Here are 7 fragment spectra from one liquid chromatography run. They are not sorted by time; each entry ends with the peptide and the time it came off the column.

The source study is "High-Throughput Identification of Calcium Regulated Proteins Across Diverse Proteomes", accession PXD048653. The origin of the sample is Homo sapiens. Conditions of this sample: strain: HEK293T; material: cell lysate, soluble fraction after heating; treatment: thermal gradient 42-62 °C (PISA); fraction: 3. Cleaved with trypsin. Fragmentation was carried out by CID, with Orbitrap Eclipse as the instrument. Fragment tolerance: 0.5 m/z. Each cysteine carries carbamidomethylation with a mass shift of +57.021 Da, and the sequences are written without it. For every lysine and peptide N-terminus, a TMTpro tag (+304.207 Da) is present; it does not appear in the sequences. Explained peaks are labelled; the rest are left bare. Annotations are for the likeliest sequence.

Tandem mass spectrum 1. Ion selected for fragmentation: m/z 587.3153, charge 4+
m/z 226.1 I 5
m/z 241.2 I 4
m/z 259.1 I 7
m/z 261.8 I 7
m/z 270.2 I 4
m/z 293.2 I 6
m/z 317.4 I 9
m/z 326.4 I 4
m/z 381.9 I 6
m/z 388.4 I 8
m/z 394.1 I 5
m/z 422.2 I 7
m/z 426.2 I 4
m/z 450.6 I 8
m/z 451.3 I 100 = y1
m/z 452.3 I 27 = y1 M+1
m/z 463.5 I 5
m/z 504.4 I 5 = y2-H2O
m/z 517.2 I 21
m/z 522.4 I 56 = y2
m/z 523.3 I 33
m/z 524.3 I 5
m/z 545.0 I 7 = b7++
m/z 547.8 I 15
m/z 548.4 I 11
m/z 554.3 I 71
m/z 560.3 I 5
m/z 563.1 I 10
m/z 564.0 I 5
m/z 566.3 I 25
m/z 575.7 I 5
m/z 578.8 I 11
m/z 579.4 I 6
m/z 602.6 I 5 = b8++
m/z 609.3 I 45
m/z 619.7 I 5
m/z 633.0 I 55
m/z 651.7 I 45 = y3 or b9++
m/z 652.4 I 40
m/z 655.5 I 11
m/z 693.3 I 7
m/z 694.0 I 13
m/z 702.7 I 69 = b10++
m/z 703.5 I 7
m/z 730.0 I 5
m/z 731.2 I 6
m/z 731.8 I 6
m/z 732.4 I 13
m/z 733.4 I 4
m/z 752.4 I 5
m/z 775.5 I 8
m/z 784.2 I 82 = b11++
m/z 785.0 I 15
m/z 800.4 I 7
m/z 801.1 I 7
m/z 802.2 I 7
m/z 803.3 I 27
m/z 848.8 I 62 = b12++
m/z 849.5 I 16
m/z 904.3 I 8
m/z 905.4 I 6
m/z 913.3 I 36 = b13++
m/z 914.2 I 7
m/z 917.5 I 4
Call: ADLEAQRDVTYEEAK
Match probability: 99%
Lower-ranked matches: none
RT: 47.6 min

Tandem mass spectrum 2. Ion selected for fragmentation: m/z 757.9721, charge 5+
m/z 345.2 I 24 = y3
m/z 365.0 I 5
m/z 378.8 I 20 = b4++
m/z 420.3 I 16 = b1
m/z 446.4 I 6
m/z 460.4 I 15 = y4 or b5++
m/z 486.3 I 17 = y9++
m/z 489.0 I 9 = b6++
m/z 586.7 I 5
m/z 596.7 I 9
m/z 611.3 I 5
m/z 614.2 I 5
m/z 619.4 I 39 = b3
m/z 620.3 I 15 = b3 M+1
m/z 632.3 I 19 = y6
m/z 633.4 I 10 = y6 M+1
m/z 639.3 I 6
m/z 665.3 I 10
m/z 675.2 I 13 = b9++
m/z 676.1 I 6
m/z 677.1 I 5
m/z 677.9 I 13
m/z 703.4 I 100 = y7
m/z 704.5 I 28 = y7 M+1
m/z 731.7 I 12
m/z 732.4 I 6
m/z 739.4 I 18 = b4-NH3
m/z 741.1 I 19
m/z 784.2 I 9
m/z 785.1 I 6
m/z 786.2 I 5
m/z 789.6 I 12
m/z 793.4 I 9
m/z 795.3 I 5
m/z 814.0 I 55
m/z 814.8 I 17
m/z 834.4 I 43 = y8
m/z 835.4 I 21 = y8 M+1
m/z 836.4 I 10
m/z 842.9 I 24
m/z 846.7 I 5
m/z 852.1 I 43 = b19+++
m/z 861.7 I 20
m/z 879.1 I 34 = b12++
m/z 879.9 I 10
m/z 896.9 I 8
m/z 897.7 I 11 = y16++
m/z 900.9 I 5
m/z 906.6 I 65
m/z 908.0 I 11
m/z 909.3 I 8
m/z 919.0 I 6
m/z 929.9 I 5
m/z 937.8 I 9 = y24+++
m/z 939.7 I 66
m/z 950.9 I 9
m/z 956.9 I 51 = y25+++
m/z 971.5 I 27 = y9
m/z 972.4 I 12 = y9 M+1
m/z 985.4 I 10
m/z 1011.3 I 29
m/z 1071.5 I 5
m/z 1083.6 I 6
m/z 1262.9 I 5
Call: DAQHYGGWEHRDVHNIYGLYVHMATADGLR
Match probability: 99%
Lower-ranked matches: none
RT: 105.5 min

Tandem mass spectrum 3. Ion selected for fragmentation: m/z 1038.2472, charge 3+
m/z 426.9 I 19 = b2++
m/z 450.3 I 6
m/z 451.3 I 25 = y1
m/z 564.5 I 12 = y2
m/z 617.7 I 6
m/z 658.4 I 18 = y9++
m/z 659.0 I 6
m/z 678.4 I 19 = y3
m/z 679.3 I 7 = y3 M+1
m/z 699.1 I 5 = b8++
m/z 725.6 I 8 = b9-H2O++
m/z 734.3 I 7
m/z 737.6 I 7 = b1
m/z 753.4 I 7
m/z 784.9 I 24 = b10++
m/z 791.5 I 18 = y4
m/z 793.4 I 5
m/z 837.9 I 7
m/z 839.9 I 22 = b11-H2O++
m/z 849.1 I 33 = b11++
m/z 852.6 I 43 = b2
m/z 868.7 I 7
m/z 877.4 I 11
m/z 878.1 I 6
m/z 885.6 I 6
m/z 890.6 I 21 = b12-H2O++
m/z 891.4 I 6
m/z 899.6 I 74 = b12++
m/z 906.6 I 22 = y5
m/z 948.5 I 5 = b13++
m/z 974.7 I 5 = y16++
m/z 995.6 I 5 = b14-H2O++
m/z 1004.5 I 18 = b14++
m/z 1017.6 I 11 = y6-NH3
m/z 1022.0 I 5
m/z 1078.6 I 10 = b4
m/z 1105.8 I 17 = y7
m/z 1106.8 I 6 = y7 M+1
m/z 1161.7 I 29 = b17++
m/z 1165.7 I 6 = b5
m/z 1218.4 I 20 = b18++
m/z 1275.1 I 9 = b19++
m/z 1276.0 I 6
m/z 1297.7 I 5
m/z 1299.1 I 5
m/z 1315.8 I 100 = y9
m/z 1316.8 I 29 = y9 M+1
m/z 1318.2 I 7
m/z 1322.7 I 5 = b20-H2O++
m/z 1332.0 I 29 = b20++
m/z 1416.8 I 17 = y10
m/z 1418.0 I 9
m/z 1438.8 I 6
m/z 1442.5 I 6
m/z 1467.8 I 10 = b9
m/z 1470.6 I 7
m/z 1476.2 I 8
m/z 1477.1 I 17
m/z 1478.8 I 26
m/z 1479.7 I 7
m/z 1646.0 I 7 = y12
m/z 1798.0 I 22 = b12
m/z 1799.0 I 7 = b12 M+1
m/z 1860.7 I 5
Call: KDPESSGSATQTPLAQDINIK
Match probability: 99%
Lower-ranked matches: none
RT: 77.3 min

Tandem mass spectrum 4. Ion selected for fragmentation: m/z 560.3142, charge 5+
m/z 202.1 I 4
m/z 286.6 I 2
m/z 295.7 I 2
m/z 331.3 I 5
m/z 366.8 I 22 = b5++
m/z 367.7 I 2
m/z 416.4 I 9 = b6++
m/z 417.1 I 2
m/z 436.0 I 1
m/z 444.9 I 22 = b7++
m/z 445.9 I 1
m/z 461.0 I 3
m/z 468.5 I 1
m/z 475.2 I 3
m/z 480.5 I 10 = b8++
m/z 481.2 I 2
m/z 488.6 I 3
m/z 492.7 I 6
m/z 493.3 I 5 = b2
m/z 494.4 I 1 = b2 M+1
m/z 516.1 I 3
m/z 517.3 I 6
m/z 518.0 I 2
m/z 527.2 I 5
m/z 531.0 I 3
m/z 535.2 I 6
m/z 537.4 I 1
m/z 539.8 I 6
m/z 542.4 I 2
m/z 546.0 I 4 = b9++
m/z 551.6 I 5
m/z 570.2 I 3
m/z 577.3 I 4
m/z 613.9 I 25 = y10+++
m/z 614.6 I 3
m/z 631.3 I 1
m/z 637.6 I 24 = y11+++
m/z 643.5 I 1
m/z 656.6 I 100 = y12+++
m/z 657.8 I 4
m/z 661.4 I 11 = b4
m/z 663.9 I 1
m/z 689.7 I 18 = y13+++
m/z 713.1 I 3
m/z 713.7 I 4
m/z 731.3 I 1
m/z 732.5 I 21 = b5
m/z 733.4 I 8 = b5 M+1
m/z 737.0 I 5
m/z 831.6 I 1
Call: STPAAVGAMEDKSAEHKR
Match probability: 99%
Lower-ranked matches: none
RT: 42.2 min

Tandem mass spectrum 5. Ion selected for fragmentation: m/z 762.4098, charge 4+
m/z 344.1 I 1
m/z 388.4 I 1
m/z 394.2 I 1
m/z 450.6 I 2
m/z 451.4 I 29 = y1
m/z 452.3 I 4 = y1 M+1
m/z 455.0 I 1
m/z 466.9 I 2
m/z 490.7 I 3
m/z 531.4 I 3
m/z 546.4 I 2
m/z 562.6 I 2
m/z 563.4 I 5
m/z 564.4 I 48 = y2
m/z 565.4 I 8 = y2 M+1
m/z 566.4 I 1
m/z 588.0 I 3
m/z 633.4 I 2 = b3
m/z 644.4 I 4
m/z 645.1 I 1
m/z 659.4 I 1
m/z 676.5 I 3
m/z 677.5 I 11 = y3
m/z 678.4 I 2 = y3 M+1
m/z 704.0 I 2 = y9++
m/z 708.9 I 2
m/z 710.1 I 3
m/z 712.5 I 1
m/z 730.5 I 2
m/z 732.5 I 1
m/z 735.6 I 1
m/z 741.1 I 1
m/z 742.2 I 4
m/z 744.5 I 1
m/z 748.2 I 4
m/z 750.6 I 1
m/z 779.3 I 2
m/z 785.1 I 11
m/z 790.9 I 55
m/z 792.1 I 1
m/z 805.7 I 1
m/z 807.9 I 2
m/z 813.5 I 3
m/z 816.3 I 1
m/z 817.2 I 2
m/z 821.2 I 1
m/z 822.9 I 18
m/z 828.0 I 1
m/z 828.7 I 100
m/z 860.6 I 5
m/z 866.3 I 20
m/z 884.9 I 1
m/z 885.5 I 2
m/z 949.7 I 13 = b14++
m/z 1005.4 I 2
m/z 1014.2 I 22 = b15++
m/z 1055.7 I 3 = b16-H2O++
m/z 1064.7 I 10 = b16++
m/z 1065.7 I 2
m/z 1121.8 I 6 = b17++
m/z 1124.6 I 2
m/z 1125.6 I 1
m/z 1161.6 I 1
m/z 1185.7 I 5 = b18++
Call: AQEVEAELLESHQEETNQLLK
Match probability: 99%
Lower-ranked matches: none
RT: 120.3 min

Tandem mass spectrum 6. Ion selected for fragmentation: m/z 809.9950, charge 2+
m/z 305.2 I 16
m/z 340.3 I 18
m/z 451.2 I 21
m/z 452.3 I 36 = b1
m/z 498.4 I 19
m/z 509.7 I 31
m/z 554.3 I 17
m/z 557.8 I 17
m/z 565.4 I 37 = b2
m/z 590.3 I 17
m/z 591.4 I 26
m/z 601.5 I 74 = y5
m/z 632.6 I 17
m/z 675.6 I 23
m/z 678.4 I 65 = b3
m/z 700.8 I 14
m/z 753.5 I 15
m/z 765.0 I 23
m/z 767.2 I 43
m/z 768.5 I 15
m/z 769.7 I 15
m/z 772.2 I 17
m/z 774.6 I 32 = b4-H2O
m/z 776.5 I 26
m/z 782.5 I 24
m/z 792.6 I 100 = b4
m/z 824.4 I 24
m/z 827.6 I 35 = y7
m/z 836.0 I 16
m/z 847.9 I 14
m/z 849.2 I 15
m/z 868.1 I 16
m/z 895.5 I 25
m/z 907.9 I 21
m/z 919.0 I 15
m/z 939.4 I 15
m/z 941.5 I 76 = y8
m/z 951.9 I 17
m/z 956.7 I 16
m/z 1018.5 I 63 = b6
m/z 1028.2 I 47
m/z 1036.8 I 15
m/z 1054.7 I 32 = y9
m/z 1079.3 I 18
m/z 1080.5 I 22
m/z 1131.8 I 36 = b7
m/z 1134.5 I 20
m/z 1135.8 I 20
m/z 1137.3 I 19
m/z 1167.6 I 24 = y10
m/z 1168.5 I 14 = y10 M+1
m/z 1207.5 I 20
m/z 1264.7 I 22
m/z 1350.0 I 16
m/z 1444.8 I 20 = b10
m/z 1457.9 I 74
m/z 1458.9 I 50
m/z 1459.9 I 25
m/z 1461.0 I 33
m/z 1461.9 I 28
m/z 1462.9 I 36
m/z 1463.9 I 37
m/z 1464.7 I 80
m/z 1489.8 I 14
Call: FLINPELIISR
Match probability: 99%
Lower-ranked matches: none
RT: 164.5 min

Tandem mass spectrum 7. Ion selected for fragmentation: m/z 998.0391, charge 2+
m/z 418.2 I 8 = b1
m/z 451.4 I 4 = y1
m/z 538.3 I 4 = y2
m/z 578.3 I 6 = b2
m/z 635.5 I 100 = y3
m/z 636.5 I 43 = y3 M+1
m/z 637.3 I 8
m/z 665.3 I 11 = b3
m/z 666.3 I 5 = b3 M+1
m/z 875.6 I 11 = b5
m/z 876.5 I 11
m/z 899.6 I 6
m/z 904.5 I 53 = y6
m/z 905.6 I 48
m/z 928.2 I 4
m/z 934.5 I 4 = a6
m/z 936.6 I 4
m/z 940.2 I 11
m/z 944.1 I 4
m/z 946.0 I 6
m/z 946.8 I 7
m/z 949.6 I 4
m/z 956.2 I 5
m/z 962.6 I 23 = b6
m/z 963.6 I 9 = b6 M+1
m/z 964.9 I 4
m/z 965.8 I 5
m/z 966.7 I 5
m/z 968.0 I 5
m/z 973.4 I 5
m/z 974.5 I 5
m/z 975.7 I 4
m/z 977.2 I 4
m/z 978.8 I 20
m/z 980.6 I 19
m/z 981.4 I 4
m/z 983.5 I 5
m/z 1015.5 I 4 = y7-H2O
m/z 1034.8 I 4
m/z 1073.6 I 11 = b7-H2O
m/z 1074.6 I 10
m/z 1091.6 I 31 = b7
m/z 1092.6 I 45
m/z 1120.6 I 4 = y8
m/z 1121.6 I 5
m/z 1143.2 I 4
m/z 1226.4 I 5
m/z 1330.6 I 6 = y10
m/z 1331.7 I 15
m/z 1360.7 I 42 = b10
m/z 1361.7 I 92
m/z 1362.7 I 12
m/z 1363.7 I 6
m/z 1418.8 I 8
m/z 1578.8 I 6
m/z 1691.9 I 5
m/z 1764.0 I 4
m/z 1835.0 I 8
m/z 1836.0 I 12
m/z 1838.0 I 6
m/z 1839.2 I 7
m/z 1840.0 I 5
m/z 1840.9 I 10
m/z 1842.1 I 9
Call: LCSPLSEPGDPSK
Match probability: 99%
Lower-ranked matches: none
RT: 65.1 min